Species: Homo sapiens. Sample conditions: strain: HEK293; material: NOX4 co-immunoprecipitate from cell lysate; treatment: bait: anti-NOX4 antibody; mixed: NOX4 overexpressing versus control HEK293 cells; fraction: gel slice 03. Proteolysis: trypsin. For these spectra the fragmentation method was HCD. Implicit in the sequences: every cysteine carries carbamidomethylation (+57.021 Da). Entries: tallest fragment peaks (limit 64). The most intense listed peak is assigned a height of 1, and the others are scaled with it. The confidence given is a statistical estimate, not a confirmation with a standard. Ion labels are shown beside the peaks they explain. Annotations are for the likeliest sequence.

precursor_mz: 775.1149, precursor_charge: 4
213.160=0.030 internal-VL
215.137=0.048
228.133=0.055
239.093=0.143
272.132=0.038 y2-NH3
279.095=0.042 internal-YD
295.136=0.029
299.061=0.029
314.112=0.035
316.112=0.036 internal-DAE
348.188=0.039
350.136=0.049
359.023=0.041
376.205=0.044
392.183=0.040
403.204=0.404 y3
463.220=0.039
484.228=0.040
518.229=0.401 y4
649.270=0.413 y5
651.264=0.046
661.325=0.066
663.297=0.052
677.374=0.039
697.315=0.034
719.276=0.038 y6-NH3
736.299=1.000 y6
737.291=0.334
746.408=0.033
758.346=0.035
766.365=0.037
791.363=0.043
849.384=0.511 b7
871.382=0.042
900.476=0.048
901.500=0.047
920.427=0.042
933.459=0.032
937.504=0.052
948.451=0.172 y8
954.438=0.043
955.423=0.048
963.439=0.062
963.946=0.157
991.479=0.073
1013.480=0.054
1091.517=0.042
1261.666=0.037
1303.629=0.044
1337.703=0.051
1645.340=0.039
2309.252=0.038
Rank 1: [+43.0058]-TLYDAELSQMQSHISDTSVVLSMDNNR
Est. probability: 60%
Close rivals: something else (prob. 40%)